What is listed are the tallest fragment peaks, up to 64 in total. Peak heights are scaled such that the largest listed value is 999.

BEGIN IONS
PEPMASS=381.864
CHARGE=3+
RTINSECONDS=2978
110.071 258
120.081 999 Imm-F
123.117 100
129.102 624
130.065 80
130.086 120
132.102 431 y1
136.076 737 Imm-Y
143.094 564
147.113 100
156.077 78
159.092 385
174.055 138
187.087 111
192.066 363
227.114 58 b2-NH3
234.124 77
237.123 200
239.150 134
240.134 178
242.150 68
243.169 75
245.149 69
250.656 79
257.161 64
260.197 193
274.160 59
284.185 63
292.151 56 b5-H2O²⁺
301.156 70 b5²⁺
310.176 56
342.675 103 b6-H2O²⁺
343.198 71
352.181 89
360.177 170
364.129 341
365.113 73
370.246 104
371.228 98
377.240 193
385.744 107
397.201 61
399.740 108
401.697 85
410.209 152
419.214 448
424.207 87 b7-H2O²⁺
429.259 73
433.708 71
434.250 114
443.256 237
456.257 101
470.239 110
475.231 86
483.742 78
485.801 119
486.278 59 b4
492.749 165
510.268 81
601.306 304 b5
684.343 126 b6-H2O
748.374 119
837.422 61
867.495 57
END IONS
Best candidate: SRNKDTYFL [good]
PTMs: none | Elemental formula: C51H78N14O16 | Calculated mass: 1142.5720 Da | Share of listed intensity explained: 28% | Bonds covered: 3 of 8 | Source protein: Nuclear protein localization protein 4 homolog (NPLOC4, Q8TAT6) | Residues: 328-336 | Organism: Homo sapiens | Neutral mass: 1142.570 Da | Order not fixed by the main ion series: S1-K4, T6-F8

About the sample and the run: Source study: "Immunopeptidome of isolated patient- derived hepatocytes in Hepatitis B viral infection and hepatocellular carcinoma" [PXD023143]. The specimen is from Homo sapiens. Conditions of this sample: extract: HLA-I bound peptides (immunoprecipitation). A protease was not used on the sample before the peptides were measured. Measured on Orbitrap Fusion Lumos (HCD).